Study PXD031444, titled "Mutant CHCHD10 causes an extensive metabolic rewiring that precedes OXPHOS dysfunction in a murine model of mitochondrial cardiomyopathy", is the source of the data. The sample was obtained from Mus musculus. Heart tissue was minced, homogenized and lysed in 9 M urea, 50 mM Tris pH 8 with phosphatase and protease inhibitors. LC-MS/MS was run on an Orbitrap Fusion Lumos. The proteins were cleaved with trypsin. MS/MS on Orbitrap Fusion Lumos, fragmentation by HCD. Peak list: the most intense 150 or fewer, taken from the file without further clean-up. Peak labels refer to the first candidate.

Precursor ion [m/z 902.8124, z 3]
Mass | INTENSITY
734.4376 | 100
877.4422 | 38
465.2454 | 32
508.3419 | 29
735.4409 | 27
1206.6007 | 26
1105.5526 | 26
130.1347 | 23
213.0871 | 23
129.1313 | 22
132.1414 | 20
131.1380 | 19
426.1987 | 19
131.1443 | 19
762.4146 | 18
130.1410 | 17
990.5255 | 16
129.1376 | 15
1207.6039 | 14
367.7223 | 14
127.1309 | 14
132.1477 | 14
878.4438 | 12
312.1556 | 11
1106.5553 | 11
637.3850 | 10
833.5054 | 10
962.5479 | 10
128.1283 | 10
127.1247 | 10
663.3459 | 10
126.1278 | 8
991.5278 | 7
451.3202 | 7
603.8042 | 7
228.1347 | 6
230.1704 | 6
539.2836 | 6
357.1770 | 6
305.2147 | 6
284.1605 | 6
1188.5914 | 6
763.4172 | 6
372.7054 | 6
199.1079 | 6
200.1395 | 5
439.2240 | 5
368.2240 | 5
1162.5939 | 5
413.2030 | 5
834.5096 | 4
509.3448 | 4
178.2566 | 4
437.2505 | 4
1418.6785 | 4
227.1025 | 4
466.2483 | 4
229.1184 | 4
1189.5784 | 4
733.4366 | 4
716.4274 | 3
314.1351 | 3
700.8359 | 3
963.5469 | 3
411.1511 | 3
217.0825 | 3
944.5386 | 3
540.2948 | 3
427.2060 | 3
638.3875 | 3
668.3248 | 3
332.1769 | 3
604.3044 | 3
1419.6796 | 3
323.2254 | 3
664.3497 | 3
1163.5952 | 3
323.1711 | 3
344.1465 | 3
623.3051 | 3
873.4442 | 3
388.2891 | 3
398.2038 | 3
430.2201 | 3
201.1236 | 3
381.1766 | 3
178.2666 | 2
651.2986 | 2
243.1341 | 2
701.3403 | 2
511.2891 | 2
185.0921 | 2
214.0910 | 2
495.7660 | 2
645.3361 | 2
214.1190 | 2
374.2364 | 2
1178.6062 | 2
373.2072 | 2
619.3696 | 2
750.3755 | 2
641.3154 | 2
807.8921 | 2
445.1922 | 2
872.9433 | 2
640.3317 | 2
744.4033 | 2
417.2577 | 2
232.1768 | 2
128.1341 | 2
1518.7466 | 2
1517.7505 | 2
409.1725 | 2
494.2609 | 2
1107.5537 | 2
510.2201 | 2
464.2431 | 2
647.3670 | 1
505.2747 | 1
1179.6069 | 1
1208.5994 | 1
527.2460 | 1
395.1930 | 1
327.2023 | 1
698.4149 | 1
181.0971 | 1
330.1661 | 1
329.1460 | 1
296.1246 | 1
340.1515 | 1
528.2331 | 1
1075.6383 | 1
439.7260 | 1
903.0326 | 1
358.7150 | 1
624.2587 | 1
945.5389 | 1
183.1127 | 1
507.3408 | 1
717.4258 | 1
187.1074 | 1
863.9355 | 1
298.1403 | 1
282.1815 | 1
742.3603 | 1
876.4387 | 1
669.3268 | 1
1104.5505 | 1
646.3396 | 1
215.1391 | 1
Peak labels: reporter ion 126.13; reporter ion 127.12; reporter ion 127.13; reporter ion 128.13; reporter ion 128.13; reporter ion 129.13; reporter ion 129.14; reporter ion 130.13; reporter ion 130.14; reporter ion 131.14; reporter ion 131.14; reporter ion 132.14; reporter ion 132.15; PT-H2O internal 181.10; TV-H2O internal 183.11; PD-CO internal 185.09; PT internal 199.11; NI-CO internal 200.14; TV internal 201.12; PD internal 213.09; PD internal M+1 214.09; VN internal 214.12; IE-CO internal 215.14; DT internal 217.08; PE internal 227.10; NI internal 228.13; DI internal 229.12; IE internal 243.13; DTP-H2O internal 296.12; whole tag 305.21; PDV internal 312.16; DTP internal 314.14; VNI internal 327.20; DVN internal 329.15; IDT internal 330.17; DID internal 344.15; NIE internal 357.18; y4-H2O++ 358.72; y4++ 367.72; y4++ M+1 368.22; PTVD internal 413.20; y5++ 417.26; PDVN internal 426.20; PDVN internal M+1 427.21; a1 437.25; DIDT internal 445.19; y1 451.32; b1 465.25; b1 M+1 466.25; y2 508.34; y2 M+1 509.34; PDVNI internal 539.28; y3-H2O 619.37; y3 637.39; y3 M+1 638.39; PTVDID internal 641.32; b3-H2O 645.34; b3-H2O M+1 646.34; b3 663.35; b3 M+1 664.35; PDVNIE internal 668.32; PDVNIE internal M+1 669.33; y4-H2O 716.43; y4-H2O M+1 717.43; y4 734.44; y4 M+1 735.44; b4-H2O 744.40; b4 762.41; b4 M+1 763.42; y5 833.51; y5 M+1 834.51; b5 877.44; b5 M+1 878.44; y6-H2O 944.54; y6-H2O M+1 945.54; y6 962.55; y6 M+1 963.55; b6 990.53; b6 M+1 991.53; y7 1075.64; b7 1105.55; b7 M+1 1106.56; b7 M+2 1107.55; a8 1178.61; a8 M+1 1179.61; b8-H2O 1188.59; b8 1206.60; b8 M+1 1207.60; b8 M+2 1208.60; b10 1418.68; b10 M+1 1419.68; b11 1517.75; b11 M+1 1518.75
Ranking:
1) [+304.2071]-C[+57.0215]PTVDIDTPDVNIEVPEGK[+304.2071] | 0.99
Modified residues: a TMTpro tag on the N-terminus, carbamidomethylation on C1 and a TMTpro tag on K19
Molecular formula: C105[13C]14H194N24[15N]4O40S
Error: +2.8 ppm
Cleavages seen: 16 of 18
Source protein: AHNAK nucleoprotein (Ahnak, E9Q616)
Position in protein: 4201-4219
Organism: Mus musculus